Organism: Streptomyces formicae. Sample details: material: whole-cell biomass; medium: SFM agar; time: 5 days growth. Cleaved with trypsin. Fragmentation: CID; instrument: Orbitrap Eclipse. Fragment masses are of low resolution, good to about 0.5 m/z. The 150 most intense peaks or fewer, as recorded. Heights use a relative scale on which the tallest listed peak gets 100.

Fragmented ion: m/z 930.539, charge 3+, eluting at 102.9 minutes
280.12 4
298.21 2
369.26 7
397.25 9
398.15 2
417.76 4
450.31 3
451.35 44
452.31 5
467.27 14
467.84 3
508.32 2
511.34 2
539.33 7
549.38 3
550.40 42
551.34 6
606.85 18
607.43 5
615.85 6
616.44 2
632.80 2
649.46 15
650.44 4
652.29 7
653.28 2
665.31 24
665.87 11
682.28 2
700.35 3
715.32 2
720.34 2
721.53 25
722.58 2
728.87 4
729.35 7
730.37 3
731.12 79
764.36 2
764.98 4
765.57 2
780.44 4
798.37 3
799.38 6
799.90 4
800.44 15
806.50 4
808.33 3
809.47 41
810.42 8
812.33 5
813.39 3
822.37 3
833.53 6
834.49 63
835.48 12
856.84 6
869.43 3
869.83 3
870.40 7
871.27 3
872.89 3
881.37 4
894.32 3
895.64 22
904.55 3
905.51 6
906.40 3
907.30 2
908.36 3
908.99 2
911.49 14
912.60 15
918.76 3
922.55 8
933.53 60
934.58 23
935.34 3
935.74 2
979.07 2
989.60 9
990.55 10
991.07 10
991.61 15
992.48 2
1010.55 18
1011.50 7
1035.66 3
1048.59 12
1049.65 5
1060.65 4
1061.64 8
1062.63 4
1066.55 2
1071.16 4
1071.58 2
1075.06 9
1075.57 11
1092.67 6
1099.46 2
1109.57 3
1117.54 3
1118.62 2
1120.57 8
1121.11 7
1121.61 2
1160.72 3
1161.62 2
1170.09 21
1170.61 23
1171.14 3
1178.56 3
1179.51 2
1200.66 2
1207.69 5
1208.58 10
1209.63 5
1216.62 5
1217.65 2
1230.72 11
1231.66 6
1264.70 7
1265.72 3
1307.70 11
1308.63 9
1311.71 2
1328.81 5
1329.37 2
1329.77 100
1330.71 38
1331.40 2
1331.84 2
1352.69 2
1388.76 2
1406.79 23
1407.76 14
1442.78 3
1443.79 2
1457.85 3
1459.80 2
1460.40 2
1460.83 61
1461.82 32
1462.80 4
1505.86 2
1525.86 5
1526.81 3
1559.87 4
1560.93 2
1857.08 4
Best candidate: [TMTpro]-ESAELVPSLVPVGDGLLC[Carbamidomethyl]VVK[TMTpro], probability 99%
Mods: a TMTpro tag on the N-terminus, carbamidomethylation on C18 and a TMTpro tag on K21; Calculated monoisotopic mass: 2788.5905 Da; Bonds covered: 14 of 20; Protein: O-methyltransferase (KY5_5252c, A0A291QEP1); Residues: 229-249; Measured neutral mass: 2788.595 Da; Stretches of unproven order: E1-L5, P7-S8, P11-V12
Annotated peaks: [(451.35, "y1+"), (452.31, "y1+ iso1"), (467.27, "b6++"), (550.40, "y2+"), (551.34, "y2+ iso1"), (649.46, "y3+"), (650.44, "y3+ iso1"), (665.31, "b10++"), (731.12, "y11++"), (780.44, "y12++"), (809.47, "y4+"), (810.42, "y4+ iso1"), (834.49, "b5+"), (835.48, "b5+ iso1"), (904.55, "y5-H2O+"), (922.55, "y5+"), (933.53, "b6+"), (991.07, "b17++"), (1035.66, "y6+"), (1071.16, "b18++"), (1075.57, "y7-NH3+"), (1092.67, "y7+"), (1117.54, "b8+"), (1118.62, "b8+ iso1"), (1120.57, "b19++"), (1170.61, "b20++"), (1207.69, "y8+"), (1230.72, "b9+"), (1231.66, "b9+ iso1"), (1264.70, "y9+"), (1265.72, "y9+ iso1"), (1311.71, "b10-H2O+"), (1329.77, "b10+"), (1330.71, "b10+ iso1"), (1460.83, "y11+"), (1461.82, "y11+ iso1"), (1525.86, "b12+"), (1526.81, "b12+ iso1"), (1559.87, "y12+"), (1560.93, "y12+ iso1"), (1857.08, "y15+")]